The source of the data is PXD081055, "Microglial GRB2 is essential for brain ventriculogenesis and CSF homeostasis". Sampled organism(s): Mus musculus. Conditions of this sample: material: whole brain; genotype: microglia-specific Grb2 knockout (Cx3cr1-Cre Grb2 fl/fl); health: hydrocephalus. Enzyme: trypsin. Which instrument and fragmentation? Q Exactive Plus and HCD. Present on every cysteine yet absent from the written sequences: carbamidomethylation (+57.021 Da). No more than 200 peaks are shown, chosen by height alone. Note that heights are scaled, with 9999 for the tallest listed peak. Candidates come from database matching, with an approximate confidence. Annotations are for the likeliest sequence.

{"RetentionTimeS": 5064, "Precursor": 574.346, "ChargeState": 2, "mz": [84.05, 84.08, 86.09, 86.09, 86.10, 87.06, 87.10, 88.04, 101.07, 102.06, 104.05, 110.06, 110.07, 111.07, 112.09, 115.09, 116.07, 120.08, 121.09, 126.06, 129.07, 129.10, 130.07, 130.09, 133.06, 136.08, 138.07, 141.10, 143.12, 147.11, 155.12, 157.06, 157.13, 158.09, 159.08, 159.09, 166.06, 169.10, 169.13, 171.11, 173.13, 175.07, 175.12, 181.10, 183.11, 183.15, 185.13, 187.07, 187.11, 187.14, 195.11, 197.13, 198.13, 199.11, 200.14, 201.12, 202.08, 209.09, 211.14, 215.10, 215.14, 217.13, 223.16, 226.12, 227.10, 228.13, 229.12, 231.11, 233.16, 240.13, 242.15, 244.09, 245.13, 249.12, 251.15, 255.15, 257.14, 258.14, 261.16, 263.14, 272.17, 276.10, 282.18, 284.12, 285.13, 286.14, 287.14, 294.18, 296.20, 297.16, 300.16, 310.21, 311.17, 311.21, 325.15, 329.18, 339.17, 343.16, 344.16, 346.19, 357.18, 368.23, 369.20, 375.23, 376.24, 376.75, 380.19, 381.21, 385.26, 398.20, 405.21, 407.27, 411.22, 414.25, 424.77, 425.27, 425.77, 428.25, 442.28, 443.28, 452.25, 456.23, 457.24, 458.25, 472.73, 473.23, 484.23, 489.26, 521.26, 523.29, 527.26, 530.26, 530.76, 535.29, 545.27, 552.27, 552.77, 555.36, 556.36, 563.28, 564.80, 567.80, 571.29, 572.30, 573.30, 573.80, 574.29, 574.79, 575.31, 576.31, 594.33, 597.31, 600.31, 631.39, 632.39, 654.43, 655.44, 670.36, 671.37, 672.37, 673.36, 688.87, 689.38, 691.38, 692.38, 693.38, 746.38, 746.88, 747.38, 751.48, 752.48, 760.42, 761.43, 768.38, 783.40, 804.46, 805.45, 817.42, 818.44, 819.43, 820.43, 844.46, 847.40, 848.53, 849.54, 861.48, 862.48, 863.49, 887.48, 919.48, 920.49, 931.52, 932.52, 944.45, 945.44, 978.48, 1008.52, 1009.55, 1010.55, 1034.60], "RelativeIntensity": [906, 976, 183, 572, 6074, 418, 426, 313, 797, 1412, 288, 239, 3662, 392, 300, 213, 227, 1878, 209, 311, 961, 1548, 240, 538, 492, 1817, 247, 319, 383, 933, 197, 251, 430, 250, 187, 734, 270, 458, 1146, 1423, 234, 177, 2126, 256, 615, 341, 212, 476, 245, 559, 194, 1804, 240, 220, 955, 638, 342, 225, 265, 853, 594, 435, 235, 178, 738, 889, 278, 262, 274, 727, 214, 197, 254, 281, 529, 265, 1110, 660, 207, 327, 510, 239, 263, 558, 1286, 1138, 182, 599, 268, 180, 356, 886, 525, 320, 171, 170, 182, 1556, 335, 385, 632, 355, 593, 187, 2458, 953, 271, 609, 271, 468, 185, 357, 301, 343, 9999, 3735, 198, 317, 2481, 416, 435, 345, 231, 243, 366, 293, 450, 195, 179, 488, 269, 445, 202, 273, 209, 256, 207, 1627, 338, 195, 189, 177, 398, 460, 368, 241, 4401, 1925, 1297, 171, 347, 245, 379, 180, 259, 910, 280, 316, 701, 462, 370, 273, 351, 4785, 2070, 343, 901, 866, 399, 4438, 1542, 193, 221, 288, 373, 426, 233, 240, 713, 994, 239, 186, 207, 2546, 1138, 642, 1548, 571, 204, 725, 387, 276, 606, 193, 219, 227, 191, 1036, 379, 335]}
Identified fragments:
| m/z | ion |
|---|---|
| 175.12 | y1 |
| 442.28 | y4 |
| 555.36 | y5 |
| 654.43 | y6 |
| 751.48 | y7 |
| 376.24 | y7++ |
| 848.53 | y8 |
| 424.77 | y8++ |
| 1034.60 | y10 |
| 171.11 | b2 |
| 300.16 | b3 |
| 158.09 | y1-NH3 |
| 143.12 | a2 |
| 284.12 | internal-GEP |
| 310.21 | internal-PVL |
| 407.27 | internal-PPVL |
| 86.10 | immonium L/I |
| 102.06 | immonium E |
| 112.09 | immonium R-NH3 |
| 87.10 | immonium L/I 13C |
| 311.21 | internal-PVL 13C |
| 376.75 | y7++ 13C |
| 425.27 | y8++ 13C |
| 425.77 | y8++ 13C2 |
| 443.28 | y4 13C |
| 556.36 | y5 13C |
| 655.44 | y6 13C |
| 752.48 | y7 13C |
| 849.54 | y8 13C |
Assignment: LGEPPVLPVAR [very high]
Molecular formula: C53H90N14O14; Share of listed intensity explained: 34%; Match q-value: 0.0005; Protein match: Protein phosphatase 1 regulatory subunit 29 (Elfn2, Q68FM6); Protein positions: 459-469; Taxon: Mus musculus; Precursor neutral mass: 1146.677 Da
Likely interfering peptide: GAVDIPAAASFK (2+, m/z 573.81): b2 129.07, y1 147.11, b3 228.13, y2 294.18, b4 343.16, y3 381.21, y4 452.25, y5 523.29, y6 594.33, y7 691.38, y8 804.46, y9 919.48